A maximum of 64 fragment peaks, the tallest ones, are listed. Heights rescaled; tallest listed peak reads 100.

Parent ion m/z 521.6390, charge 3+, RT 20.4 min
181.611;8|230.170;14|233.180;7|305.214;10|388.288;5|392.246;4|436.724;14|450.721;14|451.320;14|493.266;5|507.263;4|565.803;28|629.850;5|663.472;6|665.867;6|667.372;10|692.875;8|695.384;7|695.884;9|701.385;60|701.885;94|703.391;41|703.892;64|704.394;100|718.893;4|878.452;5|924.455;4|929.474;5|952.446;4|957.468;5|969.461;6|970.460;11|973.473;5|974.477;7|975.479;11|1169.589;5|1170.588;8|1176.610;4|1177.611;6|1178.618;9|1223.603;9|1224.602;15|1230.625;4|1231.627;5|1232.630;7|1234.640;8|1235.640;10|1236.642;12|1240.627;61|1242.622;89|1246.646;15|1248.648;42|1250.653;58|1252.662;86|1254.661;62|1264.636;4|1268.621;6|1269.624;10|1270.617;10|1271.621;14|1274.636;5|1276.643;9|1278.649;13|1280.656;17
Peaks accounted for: no assignments
Peptide call: no confident match
Observed mass: 1561.895 Da

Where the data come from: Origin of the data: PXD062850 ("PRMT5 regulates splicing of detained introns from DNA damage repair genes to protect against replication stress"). The sample was sourced from Homo sapiens. The sample: material: Merkel cell carcinoma cells. The digesting enzyme was trypsin. Fragmentation was carried out by HCD, with Orbitrap Eclipse as the instrument.